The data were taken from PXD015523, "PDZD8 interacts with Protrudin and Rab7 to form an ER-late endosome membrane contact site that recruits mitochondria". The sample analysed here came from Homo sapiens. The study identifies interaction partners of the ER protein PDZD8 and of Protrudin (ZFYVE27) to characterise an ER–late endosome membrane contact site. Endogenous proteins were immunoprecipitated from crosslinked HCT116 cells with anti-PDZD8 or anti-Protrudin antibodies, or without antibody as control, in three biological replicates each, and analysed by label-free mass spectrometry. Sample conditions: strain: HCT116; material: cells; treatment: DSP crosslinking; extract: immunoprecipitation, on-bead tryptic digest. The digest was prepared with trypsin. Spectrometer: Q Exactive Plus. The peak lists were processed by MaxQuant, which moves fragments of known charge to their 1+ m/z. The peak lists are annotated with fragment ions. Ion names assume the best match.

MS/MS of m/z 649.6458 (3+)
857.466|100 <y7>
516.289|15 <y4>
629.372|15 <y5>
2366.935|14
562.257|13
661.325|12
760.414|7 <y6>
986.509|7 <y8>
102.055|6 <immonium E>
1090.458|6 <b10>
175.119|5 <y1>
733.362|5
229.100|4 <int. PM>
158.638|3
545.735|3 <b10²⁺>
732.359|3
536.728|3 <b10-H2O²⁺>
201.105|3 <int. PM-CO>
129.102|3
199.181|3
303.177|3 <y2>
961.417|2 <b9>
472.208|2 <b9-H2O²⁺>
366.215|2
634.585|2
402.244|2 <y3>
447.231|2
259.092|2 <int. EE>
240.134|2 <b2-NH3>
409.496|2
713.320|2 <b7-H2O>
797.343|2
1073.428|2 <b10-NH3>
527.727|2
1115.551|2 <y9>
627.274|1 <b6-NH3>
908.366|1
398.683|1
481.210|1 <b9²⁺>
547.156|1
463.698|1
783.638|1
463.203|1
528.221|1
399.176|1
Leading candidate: QKNGDTSTEEPMLNVQR
Match confidence: near certain
Elemental formula: C78H131N25O31S | Matched intensity: 72% | Source protein: Small ribosomal subunit protein mS34 (MRPS34, P82930) | Organism: Homo sapiens | Neutral mass: 1945.916 Da | Stretches of unproven order: Q1-T8